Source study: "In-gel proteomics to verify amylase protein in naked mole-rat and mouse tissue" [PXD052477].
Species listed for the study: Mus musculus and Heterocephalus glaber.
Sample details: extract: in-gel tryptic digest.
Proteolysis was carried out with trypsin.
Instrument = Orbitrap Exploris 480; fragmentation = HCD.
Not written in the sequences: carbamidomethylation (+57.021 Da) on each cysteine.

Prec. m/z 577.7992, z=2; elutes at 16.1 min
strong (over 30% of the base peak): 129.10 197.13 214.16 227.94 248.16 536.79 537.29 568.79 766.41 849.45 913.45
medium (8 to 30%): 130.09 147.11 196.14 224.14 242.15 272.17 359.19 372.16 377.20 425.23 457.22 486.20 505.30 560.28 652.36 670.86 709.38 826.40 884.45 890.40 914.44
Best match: QIM[Oxidation]GGFKETK
Reliability: confident
Error: +3.2 ppm | Matched intensity: 66% | Backbone bonds with an ion: 8 of 9 | Measured neutral mass: 1153.584 Da | Residues whose order the peaks leave open: Q1-I2
Fragment annotation: y_1-H2O = 129.10; y_1-NH3 = 130.09; y_1 = 147.11; a_2 = 214.16; b_2-H2O = 224.14; b_2 = 242.15; y_2 = 248.16; y_3-H2O = 359.19; b_3-NH3 = 372.16; y_3 = 377.20; y_8-CH4SO^2 = 425.23; y_8^2 = 457.22; b_5-NH3 = 486.20; y_4 = 505.30; prec-H2O^2 = 568.79; y_5 = 652.36; y_6 = 709.38; y_7 = 766.41; y_8-CH4SO = 849.45; b_8-NH3 = 890.40; y_8 = 913.45